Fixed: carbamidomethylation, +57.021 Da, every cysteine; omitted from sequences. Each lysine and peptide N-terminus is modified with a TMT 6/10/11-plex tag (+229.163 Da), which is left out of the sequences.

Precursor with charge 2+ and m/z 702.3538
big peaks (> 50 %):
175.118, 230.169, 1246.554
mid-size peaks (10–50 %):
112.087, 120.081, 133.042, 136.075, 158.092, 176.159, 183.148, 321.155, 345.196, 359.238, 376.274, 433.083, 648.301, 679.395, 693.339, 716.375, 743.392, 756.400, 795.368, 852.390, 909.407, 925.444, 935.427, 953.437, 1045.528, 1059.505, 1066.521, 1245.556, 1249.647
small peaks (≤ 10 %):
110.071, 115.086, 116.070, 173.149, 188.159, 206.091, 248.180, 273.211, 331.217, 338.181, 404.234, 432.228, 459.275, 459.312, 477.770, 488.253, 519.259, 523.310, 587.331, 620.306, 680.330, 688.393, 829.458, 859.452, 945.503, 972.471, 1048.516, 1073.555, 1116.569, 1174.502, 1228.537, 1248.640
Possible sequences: {"DSSEFGTIYR": 0.99}
Formula: C59[13C]4H95N14[15N]O21
Calculated mass: 1402.6931 Da
Precursor mass error: -0.1 ppm
From protein: DUF676 domain-containing protein (NEMVEDRAFT_v1g86648, A7RLZ6)
Protein's organism: Nematostella vectensis
Observed mass: 1402.693 Da
Marked peaks:
112.087  immonium R-NH3
120.081  immonium F
136.075  immonium Y
158.092  y1-NH3+
175.118  y1+
230.169  tag ion
321.155  y2-NH3+
338.181  y2+
345.196  b1+
404.234  a2+
432.228  b2+
519.259  b3+
620.306  a4+
648.301  b4+
693.339  precursor-H2O++
756.400  y6+
795.368  b5+
852.390  b6+
925.444  a7+
935.427  b7-H2O+
953.437  b7+
972.471  y8+
1048.516  b8-H2O+
1059.505  y9+
1066.521  b8+

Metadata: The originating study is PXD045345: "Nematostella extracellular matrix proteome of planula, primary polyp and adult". Source organism: Nematostella vectensis. Sample conditions: material: decellularized mesoglea (extracellular matrix). The protease here was trypsin. The mass spectrometer was Q Exactive.